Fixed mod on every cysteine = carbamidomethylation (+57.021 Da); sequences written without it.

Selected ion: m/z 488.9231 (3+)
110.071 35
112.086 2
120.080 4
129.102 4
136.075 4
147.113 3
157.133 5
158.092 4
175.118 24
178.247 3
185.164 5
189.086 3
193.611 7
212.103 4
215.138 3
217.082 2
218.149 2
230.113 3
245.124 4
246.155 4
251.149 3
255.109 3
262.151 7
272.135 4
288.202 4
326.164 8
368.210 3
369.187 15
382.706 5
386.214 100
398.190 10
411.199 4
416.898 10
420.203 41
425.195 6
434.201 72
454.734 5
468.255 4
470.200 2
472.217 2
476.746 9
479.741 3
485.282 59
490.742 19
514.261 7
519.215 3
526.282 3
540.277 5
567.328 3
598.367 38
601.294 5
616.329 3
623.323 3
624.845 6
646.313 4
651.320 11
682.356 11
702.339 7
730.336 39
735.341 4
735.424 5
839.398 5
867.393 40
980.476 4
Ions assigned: y1 +R 175.118 | y3 +PN 386.214 | y3^2 193.611 | y4 +V 485.282 | y5 +L 598.367 | y6 +H 735.424 | y9^2 +RLE 567.328 | y10^2 +D 624.845 | y10^3 416.898 | y11^2 +D 682.356 | b2 +TD 217.082 | b5 +DRL 601.294 | b6 +E 730.336 | b7 +H 867.393 | b7^2 434.201 | b8 +L 980.476 | b8^2 490.742 | b9^2 +V 540.277 | y1-NH3 158.092 | y2-NH3 272.135 | y3-NH3 369.187 | y4-NH3 468.255 | y10-NH3^2 616.329 | b4-H2O 470.200 | b7-H2O^2 425.195 | a2 189.086 | a6 702.339 | a7 839.398 | internal PN 212.103 | internal HL 251.149 | internal DRLE 514.261 | immonium H 110.071 | immonium R-NH3 112.086
Ranking: {"TDDRLEHLVPNR": 0.99}
Formula: C61H101N21O21
Mass error: -0.4 ppm
Explained intensity: 76%
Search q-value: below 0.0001
Protein match: Glycosyltransferase family 2 protein (CTM59_00365, A0A2M8TL17)
Residues: 305-316
Precursor neutral mass: 1463.747 Da

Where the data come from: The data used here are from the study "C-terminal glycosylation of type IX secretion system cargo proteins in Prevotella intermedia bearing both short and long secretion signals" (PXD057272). The sample originates from Prevotella intermedia ATCC 25611 = DSM 20706. The sample: strain: ATCC 25611; medium: brain-heart infusion and tryptic soy broth with hemin, vitamin K and cysteine; time: 24 h growth. The digest was prepared with trypsin. Data were collected on Orbitrap Fusion Lumos.